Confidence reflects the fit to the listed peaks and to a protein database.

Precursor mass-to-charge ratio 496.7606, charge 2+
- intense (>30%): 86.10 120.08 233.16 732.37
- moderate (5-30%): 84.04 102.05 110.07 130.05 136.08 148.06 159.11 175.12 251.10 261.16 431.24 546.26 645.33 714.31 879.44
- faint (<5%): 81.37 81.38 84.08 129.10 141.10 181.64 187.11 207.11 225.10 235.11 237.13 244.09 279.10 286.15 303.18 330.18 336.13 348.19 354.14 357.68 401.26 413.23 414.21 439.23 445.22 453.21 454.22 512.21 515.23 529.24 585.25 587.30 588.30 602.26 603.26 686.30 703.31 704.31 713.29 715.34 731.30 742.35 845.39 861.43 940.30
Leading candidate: LFSVDQQR
P(correct): 0.99
Alternatives: n/a
Mods: none
Molecular formula: C43H69N13O14
Calculated monoisotopic mass: 991.5087 Da
Intensity explained: 76%
Measured neutral mass: 991.507 Da
Specificity: one end was not made by the enzyme
Residues the ladder does not order: none
Fragment assignments: y6+ (732.37); imm(L/I) (86.10); a2+ (233.16); imm(F) (120.08); y4+ (546.26); y3+ (431.24); y7+ (879.44); y5+ (645.33); b2+ (261.16); imm(Q-NH3) (84.04); y1+ (175.12); SV-CO internal (159.11); b3-H2O+ (330.18); FS internal (235.11); y2-NH3+ (286.15); b3+ (348.19); y6-NH3+ (715.34); y3-NH3+ (414.21); y7-H2O+ (861.43); FS-CO internal (207.11); DQ internal (244.09); y2+ (303.18); y4-NH3+ (529.24); SV internal (187.11); y3-H2O+ (413.23); y6-H2O++ (357.68)

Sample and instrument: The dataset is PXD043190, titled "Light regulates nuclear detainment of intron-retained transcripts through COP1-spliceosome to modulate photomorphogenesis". The material is from Arabidopsis thaliana. Sample conditions: genotype: DCS3 overexpression (HA tag); treatment: immunoprecipitation bait DCS3 (HA tag). Proteins were proteolysed with trypsin. The instrument was Orbitrap Fusion, and the fragmentation method was HCD.